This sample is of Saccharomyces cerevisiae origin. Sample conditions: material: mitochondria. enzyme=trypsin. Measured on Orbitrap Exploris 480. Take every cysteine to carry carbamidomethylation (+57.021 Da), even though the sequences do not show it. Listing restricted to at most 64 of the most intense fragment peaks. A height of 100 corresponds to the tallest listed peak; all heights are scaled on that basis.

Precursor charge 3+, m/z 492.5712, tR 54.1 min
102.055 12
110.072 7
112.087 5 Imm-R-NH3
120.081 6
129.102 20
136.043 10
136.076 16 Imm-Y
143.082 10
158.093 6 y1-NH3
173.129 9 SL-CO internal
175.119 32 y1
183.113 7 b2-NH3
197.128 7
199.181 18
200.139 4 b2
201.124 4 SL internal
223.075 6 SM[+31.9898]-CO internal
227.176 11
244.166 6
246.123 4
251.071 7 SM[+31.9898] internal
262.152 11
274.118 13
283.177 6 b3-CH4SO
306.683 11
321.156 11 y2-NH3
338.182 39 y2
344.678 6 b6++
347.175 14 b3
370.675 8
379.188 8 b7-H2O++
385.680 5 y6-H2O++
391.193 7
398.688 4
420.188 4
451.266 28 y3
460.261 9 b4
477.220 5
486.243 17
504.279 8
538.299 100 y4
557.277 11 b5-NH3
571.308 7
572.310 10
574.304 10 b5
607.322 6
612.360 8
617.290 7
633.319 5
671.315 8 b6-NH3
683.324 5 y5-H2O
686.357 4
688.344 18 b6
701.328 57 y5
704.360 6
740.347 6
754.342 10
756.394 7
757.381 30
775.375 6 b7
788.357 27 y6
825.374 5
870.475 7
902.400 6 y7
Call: KAM[+15.9949]LNNSM[+31.9898]SLYR (prob. 0.90)
Elemental formula: C60H102N18O21S2
Backbone bonds with an ion: 10 of 11
From protein: Succinate dehydrogenase [ubiquinone] iron-sulfur subunit, mitochondrial (SDH2, P21801)
Protein's organism: Saccharomyces cerevisiae
Precursor neutral mass: 1474.692 Da
Order not fixed by the main ion series: K1-A2